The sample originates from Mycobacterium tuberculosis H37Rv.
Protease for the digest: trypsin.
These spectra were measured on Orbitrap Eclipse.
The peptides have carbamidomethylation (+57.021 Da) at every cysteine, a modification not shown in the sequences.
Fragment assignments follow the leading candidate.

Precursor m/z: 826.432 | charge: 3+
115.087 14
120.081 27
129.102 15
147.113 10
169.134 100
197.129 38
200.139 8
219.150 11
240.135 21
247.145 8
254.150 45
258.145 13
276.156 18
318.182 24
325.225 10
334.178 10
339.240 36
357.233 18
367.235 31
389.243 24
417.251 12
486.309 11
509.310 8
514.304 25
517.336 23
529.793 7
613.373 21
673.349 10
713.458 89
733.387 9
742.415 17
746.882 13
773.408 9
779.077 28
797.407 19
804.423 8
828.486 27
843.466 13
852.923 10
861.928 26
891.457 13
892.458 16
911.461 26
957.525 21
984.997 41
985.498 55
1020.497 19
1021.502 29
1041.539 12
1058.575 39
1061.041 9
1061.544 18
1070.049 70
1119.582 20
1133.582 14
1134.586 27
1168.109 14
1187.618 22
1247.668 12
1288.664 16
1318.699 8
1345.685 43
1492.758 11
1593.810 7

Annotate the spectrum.
a2 (115.087) | Imm-F (120.081) | y1-H2O (129.102) | y1 (147.113) | int PV-CO (169.134) | int PV (197.129) | int FV-CO (219.150) | b3 (240.135) | int FV (247.145) | int PVG (254.150) | y2-H2O (258.145) | y2 (276.156) | int GLF (318.182) | int PVK (325.225) | y6^2 (357.233) | int PVGL (367.235) | y3 (389.243) | int VGLF (417.251) | b6 (509.310) | int PVGLF (514.304) | y4 (517.336) | y9^2 (529.793) | int PVGLFV (613.373) | y12^2 (673.349) | y6 (713.458) | y13^2 (746.882) | y21^3 (779.077) | y14^2 (797.407) | y7 (828.486) | y15-H2O^2 (852.923) | y15^2 (861.928) | y16^2 (911.461) | y8 (957.525) | y17^2 (984.997) | y17^2 iso1 (985.498) | y18^2 (1041.539) | y9 (1058.575) | y19-H2O^2 (1061.041) | y19-NH3^2 (1061.544) | y19^2 (1070.049) | y20^2 (1119.582) | y21^2 (1168.109) | y10 (1187.618) | y11 (1288.664) | y12 (1345.685) | y13 (1492.758) | y14 (1593.810)

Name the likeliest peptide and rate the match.
AAPVGLFVETFGTETEDPVKIEK (99%)
Another precursor seems to contribute: VYAALLESAASELASR (2+), giving b3 (334.178) | y7 (733.387) | y8 (804.423) | y9 (891.457) | y10 (1020.497) | y11 (1133.582) | b13 (1318.699)